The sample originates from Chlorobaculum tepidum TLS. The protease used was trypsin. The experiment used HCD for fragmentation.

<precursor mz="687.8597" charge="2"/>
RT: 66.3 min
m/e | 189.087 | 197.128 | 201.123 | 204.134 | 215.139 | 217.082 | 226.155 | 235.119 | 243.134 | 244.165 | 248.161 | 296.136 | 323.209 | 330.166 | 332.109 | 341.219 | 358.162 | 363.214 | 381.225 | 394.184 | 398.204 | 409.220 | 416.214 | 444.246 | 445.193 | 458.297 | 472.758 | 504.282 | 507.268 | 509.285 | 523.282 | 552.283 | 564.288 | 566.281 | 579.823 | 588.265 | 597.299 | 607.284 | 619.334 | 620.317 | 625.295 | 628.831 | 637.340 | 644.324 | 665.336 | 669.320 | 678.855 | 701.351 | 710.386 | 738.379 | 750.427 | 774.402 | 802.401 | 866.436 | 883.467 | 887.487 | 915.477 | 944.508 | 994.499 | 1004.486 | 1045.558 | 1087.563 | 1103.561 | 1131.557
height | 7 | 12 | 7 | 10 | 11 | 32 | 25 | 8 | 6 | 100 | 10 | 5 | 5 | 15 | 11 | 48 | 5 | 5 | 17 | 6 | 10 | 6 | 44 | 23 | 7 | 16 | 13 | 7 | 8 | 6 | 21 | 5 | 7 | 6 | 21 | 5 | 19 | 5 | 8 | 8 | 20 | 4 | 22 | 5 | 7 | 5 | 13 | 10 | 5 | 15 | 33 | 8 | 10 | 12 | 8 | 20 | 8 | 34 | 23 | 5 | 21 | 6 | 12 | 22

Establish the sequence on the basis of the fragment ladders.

At charge 2+, a precursor m/z of 687.8597 gives a neutral mass of 1373.705 Da.

y-ion ladder, read starting at the C-terminus, from H2O plus a proton (19.018):
y2 244.165: +225.147 = a gap consistent with K + P
y3 381.225: +137.060 = H
y4 509.285: +128.060 = Q
y5 637.340: +128.055 = Q
y6 750.427: +113.087 = L/I
y7 887.487: +137.060 = H
y8 944.508: +57.021 = G
y9 1045.558: +101.050 = T
From: last y ion; to: whole peptide (MH+); difference: 329.15 = an unresolved gap

The b ions, taken from the N-terminus, build up from a proton (1.007):
b2 217.082: +216.075 = a gap consistent with C + L/I, or D + T, or E + S
b3 330.166: +113.084 = L/I
b 625.295: +295.129 = an unresolved gap
b 738.379: +113.084 = L/I
b 866.436: +128.057 = Q
b 994.499: +128.063 = Q
b 1131.557: +137.058 = H
Step from the last b ion to MH+ less water: 225.14 = a gap consistent with K + P

Result: [216.075 Da]LTGHLQQH[225.147 Da], incomplete where a mass is shown. Leu and Ile weigh the same, so both are written L.

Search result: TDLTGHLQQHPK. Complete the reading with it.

216.075 Da is TD, whose residues add up to 216.075.
225.147 Da is PK, whose residues add up to 225.148.
Calculated mass 1373.705 Da; observed 1373.705 Da.

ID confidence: confident
Assignments: 244.17 = y2 | 944.51 = y8 | 750.43 = y6 | 217.08 = b2 | 226.16 = y2-18 | 994.50 = b9 | 444.25 = y7^2+ | 637.34 = y5 | 1131.56 = b10 | 1045.56 = y9 | 579.82 = y10^2+ | 523.28 = y9^2+ | 887.49 = y7 | 625.30 = b6 | 597.30 = a6 | 381.23 = y3 | 330.17 = b3 | 738.38 = b7 | 678.86 = prec-18^2+ | 472.76 = y8^2+ | 1103.56 = a10 | 866.44 = b8 | 197.13 = int LT-18 | 215.14 = int LT | 620.32 = y5-17 | 507.27 = int HLQQ | 235.12 = int HP | 189.09 = a2 | 566.28 = b10^2+ | 509.29 = y4 | 394.18 = int QQH | 409.22 = int LTGH | 363.21 = y3-18 | 296.14 = int TGH | 607.28 = b6-18 | 710.39 = a7